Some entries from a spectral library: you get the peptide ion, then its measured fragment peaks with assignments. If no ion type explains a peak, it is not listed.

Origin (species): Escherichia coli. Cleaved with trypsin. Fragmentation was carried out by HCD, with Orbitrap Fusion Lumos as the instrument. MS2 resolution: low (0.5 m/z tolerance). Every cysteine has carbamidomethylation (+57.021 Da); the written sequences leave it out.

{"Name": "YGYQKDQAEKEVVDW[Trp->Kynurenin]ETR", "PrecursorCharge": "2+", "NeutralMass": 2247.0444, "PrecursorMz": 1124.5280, "Mz": [1608.66, 1493.63, 1366.65, 1365.67, 1295.62, 1294.61, 1166.53, 1165.55, 1115.64, 1038.42, 1037.47, 909.50, 908.41, 810.33, 809.40, 755.31, 738.43, 737.26, 711.29, 710.29, 596.31, 595.30, 578.27, 512.18, 405.19, 384.18, 276.18, 221.14, 175.11], "i": [15, 15, 15, 26, 18, 24, 18, 32, 14, 17, 30, 17, 32, 11, 26, 18, 13, 13, 12, 32, 25, 100, 24, 17, 12, 30, 47, 19, 19], "ion": ["y13", "y12", "y11 iso1", "y11", "y10 iso1", "y10", "y9 iso1", "y9", "prec-H2O(2+)", "y8 iso1", "y8", "y7 iso1", "y7", "y6 iso1", "y6", "b6", "b6-NH3 or y12-H2O(2+)", "b6-H2O", "y5 iso1", "y5", "y4 iso1", "y4", "y4-NH3", "b4", "y3", "b3", "y2", "b2", "y1"]}
Est. probability: 90%

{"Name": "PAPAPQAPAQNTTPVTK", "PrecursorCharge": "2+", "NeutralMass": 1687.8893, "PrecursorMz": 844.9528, "Mz": [1353.67, 1352.64, 1128.54, 1127.54, 1057.49, 1056.56, 676.75, 633.25, 564.33, 545.30, 445.31, 444.28, 337.17, 309.23, 266.20, 248.12, 169.09, 147.21, 141.10, 129.15], "i": [26, 36, 22, 43, 52, 99, 45, 18, 14, 17, 15, 76, 36, 18, 36, 34, 100, 15, 41, 19], "ion": ["y13 iso1", "y13", "y11 iso1", "y11", "y10 iso1", "y10", "y13(2+)", "b7", "y11(2+)", "y5 or b6-NH3", "y4 iso1", "y4", "b4", "a4", "b3", "y2", "b2", "y1", "a2", "y1-H2O"]}
Est. probability: 99%